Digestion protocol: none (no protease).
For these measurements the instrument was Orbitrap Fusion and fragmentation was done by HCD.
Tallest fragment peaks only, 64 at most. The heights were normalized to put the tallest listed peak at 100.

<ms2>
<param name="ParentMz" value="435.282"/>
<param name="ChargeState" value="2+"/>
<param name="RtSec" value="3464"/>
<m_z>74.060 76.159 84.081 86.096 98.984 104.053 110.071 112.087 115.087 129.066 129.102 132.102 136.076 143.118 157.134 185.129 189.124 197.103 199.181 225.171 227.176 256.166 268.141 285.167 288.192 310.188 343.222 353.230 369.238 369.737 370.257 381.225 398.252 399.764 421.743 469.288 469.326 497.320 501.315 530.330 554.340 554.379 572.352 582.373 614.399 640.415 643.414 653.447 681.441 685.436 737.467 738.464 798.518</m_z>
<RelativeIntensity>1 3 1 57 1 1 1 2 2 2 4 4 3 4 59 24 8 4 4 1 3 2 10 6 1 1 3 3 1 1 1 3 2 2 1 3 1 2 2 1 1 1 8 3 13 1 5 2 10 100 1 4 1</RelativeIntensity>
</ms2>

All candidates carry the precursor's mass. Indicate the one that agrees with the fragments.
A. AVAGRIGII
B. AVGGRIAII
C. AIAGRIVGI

Option C. The matched b and y ions number 5 for A, 6 for B and 15 for C.

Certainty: 99%
Peaks accounted for: y1 at 132.10; y2 at 189.12; y3 at 288.19; y6 at 614.40; y7 at 685.44; y7^2 at 343.22; y8 at 798.52; y8^2 at 399.76; b2 at 185.13; b3 at 256.17; b5 at 469.29; b6 at 582.37; b7 at 681.44; b8 at 738.46; b8^2 at 369.74; a2 at 157.13; a6 at 554.38; a7 at 653.45; internal-AG at 129.07; internal-AGR at 285.17; internal-IAGR at 398.25; Imm-L/I at 86.10; Imm-R-17 at 112.09